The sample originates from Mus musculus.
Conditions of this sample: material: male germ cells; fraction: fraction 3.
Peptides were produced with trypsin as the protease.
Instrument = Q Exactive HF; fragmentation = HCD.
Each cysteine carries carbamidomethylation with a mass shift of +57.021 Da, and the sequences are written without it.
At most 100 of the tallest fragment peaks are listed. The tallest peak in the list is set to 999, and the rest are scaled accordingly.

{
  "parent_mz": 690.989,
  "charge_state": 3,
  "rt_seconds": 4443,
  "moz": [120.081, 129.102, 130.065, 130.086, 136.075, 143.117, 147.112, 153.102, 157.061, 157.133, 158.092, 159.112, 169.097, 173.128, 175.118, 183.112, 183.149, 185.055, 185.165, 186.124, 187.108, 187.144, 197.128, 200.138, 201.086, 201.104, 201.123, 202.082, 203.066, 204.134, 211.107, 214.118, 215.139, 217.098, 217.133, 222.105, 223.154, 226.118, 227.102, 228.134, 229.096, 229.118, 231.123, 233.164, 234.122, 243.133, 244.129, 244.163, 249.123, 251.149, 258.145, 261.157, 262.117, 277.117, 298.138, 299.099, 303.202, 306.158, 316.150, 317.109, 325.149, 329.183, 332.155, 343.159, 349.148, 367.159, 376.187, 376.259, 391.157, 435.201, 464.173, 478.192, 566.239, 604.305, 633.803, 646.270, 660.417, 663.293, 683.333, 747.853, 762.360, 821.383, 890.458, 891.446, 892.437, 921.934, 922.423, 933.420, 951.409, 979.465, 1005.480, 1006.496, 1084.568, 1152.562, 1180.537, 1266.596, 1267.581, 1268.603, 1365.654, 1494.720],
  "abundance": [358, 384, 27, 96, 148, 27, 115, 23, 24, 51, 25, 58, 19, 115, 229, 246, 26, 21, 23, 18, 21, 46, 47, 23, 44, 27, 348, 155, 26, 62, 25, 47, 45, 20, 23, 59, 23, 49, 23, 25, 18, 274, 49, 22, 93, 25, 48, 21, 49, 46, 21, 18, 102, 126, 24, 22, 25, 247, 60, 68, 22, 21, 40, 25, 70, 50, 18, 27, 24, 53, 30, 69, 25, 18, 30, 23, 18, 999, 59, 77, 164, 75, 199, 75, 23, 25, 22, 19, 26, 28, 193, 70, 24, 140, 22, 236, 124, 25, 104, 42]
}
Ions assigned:
663.293  y5
120.081  Imm-F
201.123  a2
229.118  b2
306.158  y2
1266.596  y10
175.118  y1
890.458  y7
1005.480  y8
762.360  y6
202.082  SN internal
1152.562  y9
277.117  FE internal
1365.654  y11
262.117  NF internal
234.122  NF-CO internal
747.853  y12(2+)
821.383  y13(2+)
349.148  SNF internal
478.192  SNFE internal
317.109  DSN internal
316.150  b3
683.333  y11(2+)
435.201  y3
249.123  FE-CO internal
244.129  DK internal
197.128  VP internal
214.118  VN internal
1494.720  y12
332.155  y5(2+)
633.803  y10(2+)
464.173  DSNF internal
203.066  DS internal
158.092  y1-NH3
211.107  b2-H2O
343.159  EVN internal
921.934  y15(2+)
566.239  y4
391.157  NFE internal
298.138  b3-H2O
646.270  y5-NH3
299.099  DSN-H2O internal
325.149  EVN-H2O internal
185.055  DS-H2O internal
186.124  VN-CO internal
376.187  FEV internal
Putative IDs: {"LDSNFEVNFDKVPMEMR": "very high"}
Modified residues: none; Elemental formula: C90H139N23O29S2; Intensity explained: 66%; Backbone bonds with an ion: 15 of 16; Taxon: Mus musculus; Neutral mass: 2069.945 Da; Residues whose order the peaks leave open: L1-D2